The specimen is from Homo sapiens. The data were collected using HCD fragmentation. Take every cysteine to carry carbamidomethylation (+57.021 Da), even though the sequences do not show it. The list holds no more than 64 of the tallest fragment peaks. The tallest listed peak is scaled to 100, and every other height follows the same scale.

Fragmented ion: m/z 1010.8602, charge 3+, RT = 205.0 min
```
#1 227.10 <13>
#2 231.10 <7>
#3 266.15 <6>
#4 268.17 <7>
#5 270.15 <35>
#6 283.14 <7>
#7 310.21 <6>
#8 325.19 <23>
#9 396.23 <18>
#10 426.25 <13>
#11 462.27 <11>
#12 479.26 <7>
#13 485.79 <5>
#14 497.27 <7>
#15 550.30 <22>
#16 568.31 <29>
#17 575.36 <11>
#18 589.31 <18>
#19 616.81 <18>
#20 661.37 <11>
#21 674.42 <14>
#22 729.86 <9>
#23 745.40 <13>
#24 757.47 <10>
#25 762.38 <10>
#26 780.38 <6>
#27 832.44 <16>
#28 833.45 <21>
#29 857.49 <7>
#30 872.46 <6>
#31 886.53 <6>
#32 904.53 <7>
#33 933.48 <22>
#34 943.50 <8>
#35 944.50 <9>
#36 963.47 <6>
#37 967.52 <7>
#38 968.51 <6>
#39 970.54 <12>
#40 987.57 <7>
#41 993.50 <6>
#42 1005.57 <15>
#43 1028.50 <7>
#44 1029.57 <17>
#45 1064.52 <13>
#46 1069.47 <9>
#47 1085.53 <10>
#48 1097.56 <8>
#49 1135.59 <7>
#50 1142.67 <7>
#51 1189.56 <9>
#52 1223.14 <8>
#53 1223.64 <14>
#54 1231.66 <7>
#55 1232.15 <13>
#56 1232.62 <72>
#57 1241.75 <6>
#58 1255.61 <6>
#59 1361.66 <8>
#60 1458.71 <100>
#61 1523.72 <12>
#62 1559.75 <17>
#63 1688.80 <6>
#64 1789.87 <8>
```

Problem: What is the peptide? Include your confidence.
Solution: TAPVQAPPAPVIVTETPEPAMTSGVYRPPG
Confidence in the match: 0.99

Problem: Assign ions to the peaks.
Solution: [(227.10, "int(PE)"), (231.10, "int(TE)"), (266.15, "int(APP)"), (268.17, "int(APV)"), (270.15, "b3"), (310.21, "int(PVI)"), (325.19, "int(PVQ)"), (396.23, "int(APVQ)"), (426.25, "y4"), (462.27, "int(PPAPV)"), (479.26, "b5-H2O"), (497.27, "b5"), (550.30, "b6-H2O"), (568.31, "b6"), (575.36, "int(PPAPVI)"), (589.31, "y5"), (616.81, "y12^2"), (729.86, "y14^2"), (745.40, "y7"), (780.38, "y15^2"), (832.44, "y8"), (833.45, "b9"), (933.48, "y9"), (1029.57, "b11"), (1064.52, "y10"), (1142.67, "b12"), (1223.14, "y24-H2O^2"), (1223.64, "y24-NH3^2"), (1232.15, "y24^2"), (1232.62, "y12"), (1241.75, "b13"), (1361.66, "y13"), (1458.71, "y14"), (1559.75, "y15"), (1688.80, "y16"), (1789.87, "y17")]

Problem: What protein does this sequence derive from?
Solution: Protein CDV3 homolog (CDV3, Q9UKY7), residues 144 to 173.

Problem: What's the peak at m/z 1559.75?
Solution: m/z 1559.75 is assigned as y15, that is, the last 15 residues (TPEPAMTSGVYRPPG), charge 1+.

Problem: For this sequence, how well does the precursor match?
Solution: Error +1.8 ppm vs. calculated m/z 1010.8583.

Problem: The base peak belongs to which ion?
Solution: The m/z 1458.71 peak is y14, meaning the last 14 residues (PEPAMTSGVYRPPG), charge 1+.